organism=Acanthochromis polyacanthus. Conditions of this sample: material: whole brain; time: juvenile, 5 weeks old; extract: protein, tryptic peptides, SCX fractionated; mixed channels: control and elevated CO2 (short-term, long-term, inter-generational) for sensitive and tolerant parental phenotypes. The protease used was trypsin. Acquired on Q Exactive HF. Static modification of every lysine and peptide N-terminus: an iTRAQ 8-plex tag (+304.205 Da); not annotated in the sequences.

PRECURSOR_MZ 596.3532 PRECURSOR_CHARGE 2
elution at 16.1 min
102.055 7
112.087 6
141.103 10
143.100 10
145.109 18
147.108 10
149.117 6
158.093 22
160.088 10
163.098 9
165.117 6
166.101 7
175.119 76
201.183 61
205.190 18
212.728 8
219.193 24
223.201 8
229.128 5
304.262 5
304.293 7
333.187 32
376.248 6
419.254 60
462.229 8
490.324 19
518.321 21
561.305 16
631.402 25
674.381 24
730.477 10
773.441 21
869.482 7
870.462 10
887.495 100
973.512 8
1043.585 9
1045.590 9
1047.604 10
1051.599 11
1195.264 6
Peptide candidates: {"NVLVESAR": "99%"}
Modified residues: only the fixed ones | Matched intensity: 47% | Neutral mass: 1190.692 Da | Residues the ladder does not order: S6-A7
Annotation: y1 175.119, b1 419.254, y3 333.187, b3 631.402, y6 674.381, y1-17 158.093, y7 773.441, b2 518.321, a2 490.324, y5 561.305, b4 730.477, y4 462.229, imm(E) 102.055, imm(R-17) 112.087, y2-17 229.128